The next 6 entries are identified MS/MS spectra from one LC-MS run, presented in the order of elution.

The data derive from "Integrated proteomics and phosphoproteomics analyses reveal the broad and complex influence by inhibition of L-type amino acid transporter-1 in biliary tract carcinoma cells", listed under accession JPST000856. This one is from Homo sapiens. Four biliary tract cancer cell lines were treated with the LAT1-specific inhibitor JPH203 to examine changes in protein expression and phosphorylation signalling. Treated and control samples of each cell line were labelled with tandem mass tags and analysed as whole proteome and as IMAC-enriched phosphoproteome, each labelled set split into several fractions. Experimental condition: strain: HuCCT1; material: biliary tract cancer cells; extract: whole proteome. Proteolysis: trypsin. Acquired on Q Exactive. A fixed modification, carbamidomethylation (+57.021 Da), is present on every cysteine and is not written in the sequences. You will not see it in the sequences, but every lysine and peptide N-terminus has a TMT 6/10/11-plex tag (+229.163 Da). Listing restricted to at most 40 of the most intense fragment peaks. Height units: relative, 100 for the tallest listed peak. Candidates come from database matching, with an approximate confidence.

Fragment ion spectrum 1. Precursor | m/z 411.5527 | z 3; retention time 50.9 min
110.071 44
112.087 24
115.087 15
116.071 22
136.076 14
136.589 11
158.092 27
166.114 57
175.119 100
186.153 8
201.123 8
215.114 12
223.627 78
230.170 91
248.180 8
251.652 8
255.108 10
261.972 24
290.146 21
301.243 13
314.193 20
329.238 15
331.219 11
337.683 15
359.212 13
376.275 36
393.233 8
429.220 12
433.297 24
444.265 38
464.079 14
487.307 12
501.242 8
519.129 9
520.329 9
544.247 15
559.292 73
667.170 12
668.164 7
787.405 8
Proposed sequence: VDDIDDRR [99%]
Theoretical neutral mass: 1231.6360 Da; Explained intensity: 64%; Species: Homo sapiens; Stretches of unproven order: I4-D5
Peak identities: 175.119 y1, 230.170 tag ion, 223.627 y3++, 559.292 b3, 166.114 y2++, 444.265 b2, 158.092 y1-NH3, 112.087 imm(R-NH3), 314.193 y2-NH3, 329.238 b1, 544.247 y4-NH3, 337.683 y5++, 301.243 a1, 215.114 y3-NH3++, 429.220 y3-NH3, 331.219 y2, 787.405 b5

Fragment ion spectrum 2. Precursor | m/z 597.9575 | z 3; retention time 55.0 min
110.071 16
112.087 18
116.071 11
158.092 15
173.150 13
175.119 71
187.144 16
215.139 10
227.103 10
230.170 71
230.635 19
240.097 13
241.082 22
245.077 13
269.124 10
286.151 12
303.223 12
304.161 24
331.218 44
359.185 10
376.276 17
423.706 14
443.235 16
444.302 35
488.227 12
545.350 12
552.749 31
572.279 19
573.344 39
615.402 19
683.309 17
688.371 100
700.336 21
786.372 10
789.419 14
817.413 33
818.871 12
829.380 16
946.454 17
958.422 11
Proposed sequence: TLEDEEEQERER [99%]
Theoretical neutral mass: 1790.8485 Da; Explained intensity: 78%; Species: Homo sapiens; Stretches of unproven order: Q8-E9
Peak identities: 688.371 b4, 175.119 y1, 230.170 tag ion, 331.218 b1, 573.344 b3, 444.302 b2, 817.413 b5, 552.749 y8++, 304.161 y2, 700.336 y5-NH3, 572.279 y4-NH3, 230.635 y3++, 112.087 imm(R-NH3), 946.454 b6, 443.235 y3-NH3, 829.380 y6-NH3, 158.092 y1-NH3, 789.419 a5, 423.706 y6++, 245.077 internal ED, 545.350 a3, 488.227 y7++, 286.151 y2-H2O, 303.223 a1, 958.422 y7-NH3, 359.185 y5++

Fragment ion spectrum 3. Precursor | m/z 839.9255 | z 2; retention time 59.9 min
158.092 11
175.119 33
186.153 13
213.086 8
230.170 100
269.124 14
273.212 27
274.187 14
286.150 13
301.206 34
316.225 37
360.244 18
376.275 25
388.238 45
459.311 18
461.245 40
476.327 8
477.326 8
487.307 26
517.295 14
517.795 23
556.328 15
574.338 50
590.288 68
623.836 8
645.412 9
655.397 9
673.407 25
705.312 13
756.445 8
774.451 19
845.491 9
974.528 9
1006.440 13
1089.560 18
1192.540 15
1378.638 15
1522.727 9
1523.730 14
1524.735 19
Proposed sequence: ASVSVTAEDEGTQR [99%]
Theoretical neutral mass: 1677.8372 Da; Explained intensity: 76%; Species: Homo sapiens; Stretches of unproven order: G11-Q13
Peak identities: 230.170 tag ion, 590.288 y5, 574.338 b4, 388.238 b2, 461.245 y4, 301.206 b1, 175.119 y1, 273.212 a1, 487.307 b3, 673.407 b5, 774.451 b6, 459.311 a3, 1089.560 b9, 360.244 a2, 1192.540 y11, 1378.638 y13, 556.328 b4-H2O, 1006.440 y9, 705.312 y6, 286.150 y2-NH3, 158.092 y1-NH3, 845.491 b7, 974.528 b8, 645.412 a5, 655.397 b5-H2O, 756.445 b6-H2O

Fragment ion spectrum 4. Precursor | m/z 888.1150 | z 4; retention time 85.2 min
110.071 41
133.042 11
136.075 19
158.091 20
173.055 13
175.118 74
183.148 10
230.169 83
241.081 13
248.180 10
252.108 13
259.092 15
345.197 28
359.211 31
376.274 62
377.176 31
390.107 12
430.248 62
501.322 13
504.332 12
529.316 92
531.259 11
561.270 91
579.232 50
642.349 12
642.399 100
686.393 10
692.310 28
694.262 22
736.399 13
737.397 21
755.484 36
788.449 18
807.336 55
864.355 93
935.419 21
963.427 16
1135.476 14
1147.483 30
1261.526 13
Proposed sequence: DTDMDGVGDQCDNCPLEHNPDQLDSDSDR [99%]
Theoretical neutral mass: 3548.4201 Da; Explained intensity: 56%; Species: Homo sapiens; Stretches of unproven order: T2-D3, G8-D9, Q10-H18, P20-L23, S25-D26, S27-D28
Peak identities: 864.355 b6, 561.270 b3, 230.169 tag ion, 175.118 y1, 807.336 b5, 579.232 y5, 110.071 imm(H), 377.176 y3, 1147.483 y10, 692.310 b4, 345.197 b1, 694.262 y6, 158.091 y1-NH3, 963.427 b7, 1135.476 b9, 252.108 internal HN, 173.055 internal DG, 1261.526 y11, 390.107 internal CDN, 133.042 imm(C(cam))

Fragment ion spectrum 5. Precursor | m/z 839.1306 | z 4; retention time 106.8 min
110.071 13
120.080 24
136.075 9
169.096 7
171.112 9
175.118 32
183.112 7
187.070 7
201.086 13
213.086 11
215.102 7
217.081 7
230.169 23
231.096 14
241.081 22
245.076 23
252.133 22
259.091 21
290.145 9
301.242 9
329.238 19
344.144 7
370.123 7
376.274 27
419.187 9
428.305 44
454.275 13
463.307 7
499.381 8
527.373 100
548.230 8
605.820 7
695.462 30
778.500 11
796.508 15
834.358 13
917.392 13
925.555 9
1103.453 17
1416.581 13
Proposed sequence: VVVPATEEEAEVDEFPTDGEM(+15.99)SAQEEDR [90%]
Theoretical neutral mass: 3352.4979 Da; Explained intensity: 82%; Species: Homo sapiens; Stretches of unproven order: P4-A5, E8-M21, S22-Q24
Peak identities: 527.373 b3, 428.305 b2, 175.118 y1, 695.462 b5, 120.080 imm(F), 245.076 internal DE, 230.169 tag ion, 241.081 internal EE-H2O, 259.091 internal EE, 329.238 b1, 1103.453 y10-CH4SO, 796.508 b6, 231.096 internal TE, 917.392 y8-CH4SO, 201.086 internal EA, 1416.581 y13-CH4SO, 834.358 y7, 778.500 b6-H2O, 213.086 internal TE-H2O, 925.555 b7, 419.187 y3, 290.145 y2, 301.242 a1, 499.381 a3, 548.230 y4, 217.081 internal TD, 169.096 internal PA, 215.102 internal VD, 344.144 internal EVD, 187.070 internal GE

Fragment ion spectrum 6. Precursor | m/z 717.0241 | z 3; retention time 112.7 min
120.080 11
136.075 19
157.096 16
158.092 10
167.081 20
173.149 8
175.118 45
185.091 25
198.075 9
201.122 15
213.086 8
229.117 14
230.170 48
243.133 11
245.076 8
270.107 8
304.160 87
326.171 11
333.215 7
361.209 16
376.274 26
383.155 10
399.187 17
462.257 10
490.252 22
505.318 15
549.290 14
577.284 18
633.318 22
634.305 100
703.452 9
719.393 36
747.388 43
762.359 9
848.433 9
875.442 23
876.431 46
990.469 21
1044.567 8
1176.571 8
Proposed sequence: MESGIEPSVDLETLDER [99%]
Theoretical neutral mass: 2148.0459 Da; Explained intensity: 83%; Species: Homo sapiens; Stretches of unproven order: S8-V9, T13-D15
Peak identities: 634.305 b4, 304.160 y2, 230.170 tag ion, 876.431 b6, 175.118 y1, 747.388 b5, 719.393 a5, 185.091 internal PS, 875.442 y7, 490.252 b2, 633.318 y5, 990.469 y8, 167.081 internal PS-H2O, 577.284 b3, 399.187 internal PSVD, 361.209 b1, 157.096 internal PS-CO, 201.122 internal DL-CO, 549.290 a3, 229.117 internal DL, 243.133 internal IE, 462.257 a2, 158.092 y1-NH3, 848.433 a6, 762.359 y6, 1176.571 y10, 245.076 internal DE, 333.215 a1